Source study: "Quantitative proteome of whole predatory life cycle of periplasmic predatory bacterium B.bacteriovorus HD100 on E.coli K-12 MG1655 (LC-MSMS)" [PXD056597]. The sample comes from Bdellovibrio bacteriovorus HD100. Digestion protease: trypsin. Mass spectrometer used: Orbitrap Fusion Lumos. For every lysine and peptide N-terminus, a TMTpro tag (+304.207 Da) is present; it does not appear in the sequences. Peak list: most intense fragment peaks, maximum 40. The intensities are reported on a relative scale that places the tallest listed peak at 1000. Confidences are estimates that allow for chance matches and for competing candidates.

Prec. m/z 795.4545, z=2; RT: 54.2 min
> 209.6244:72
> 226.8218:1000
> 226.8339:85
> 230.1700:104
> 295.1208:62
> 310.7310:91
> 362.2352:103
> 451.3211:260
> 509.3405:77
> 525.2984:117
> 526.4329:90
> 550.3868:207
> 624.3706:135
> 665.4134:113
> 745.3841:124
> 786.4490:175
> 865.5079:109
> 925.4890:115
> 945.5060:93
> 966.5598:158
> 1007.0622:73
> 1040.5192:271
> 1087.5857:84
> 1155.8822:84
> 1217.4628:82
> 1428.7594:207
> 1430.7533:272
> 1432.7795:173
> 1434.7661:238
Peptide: GYVTAEDVK
ID confidence: near certain
Other contenders: none
PTMs: only the fixed ones
Formula: C59[13C]14H118N12[15N]4O22
Calculated monoisotopic mass: 1588.8958 Da
Mass error: -0.8 ppm
Backbone bonds with an ion: 7 of 8
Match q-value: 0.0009
From protein: Putative Mg chelatase (Bd2797, Q6MJI0)
Residues: 304-312
Species: Bdellovibrio bacteriovorus
Labelled peaks: 451.3211 y_1, 550.3868 y_2, 665.4134 y_3, 865.5079 y_5, 362.2352 b_1, 525.2984 b_2, 624.3706 b_3, 925.4890 b_6, 1040.5192 b_7, 786.4490 parent-H2O^2